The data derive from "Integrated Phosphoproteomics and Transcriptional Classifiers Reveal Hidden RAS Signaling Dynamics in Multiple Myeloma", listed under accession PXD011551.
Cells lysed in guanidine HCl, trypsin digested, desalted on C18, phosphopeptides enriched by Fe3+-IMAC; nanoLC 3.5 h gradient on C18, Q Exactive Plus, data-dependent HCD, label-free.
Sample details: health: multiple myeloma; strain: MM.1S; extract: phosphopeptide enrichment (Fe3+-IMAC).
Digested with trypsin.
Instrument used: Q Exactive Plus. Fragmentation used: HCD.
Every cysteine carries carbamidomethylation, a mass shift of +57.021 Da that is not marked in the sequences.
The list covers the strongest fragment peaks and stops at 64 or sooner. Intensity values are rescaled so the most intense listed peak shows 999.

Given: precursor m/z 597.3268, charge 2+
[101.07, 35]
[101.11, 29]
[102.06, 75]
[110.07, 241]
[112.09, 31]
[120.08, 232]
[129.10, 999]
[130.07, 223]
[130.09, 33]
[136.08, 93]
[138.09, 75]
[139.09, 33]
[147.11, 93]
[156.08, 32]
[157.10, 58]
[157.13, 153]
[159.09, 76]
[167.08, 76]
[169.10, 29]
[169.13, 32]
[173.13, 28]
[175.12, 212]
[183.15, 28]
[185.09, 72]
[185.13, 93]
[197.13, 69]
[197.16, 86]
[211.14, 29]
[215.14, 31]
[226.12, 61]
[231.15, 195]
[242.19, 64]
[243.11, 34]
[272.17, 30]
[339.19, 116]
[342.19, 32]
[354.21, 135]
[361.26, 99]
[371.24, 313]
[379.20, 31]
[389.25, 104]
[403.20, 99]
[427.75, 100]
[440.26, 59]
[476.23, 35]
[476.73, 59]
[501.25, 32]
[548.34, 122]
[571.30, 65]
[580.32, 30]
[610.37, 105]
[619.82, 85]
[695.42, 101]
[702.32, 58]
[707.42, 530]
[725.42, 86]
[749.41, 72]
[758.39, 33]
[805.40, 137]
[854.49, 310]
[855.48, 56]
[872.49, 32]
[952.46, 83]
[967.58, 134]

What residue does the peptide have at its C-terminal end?
Arginine, symbol R.

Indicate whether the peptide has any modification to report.
Yes, the following: phosphorylation on S7.

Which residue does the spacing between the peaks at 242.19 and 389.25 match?
Gap of 147.06 observed, consistent with residue mass 147.07 for phenylalanine (F).

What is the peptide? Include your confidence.
KIFPGLS[Phospho]PVR, 99%

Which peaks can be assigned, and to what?
a1 = 101.11 | immonium R-NH3 = 112.09 | immonium F = 120.08 | int. PV-CO = 169.13 | y1 = 175.12 | int. PV = 197.13 | b2 = 242.19 | b5++ = 272.17 | y3-NH3 = 354.21 | a3 = 361.26 | y3 = 371.24 | b3 = 389.25 | y7++ = 403.20 | y8-H3PO4++ = 427.75 | y4-H3PO4 = 440.26 | y8++ = 476.73 | parent-H3PO4++ = 548.34 | y6-H3PO4 = 610.37 | y7-H3PO4 = 707.42 | b7-H3PO4 = 725.42 | y7 = 805.40 | y8-H3PO4 = 854.49 | y8 = 952.46 | y9-H3PO4 = 967.58

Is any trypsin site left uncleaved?
Count: 1. Location: after K1.

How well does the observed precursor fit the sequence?
The computed m/z is 597.3257; the error is therefore +1.8 ppm.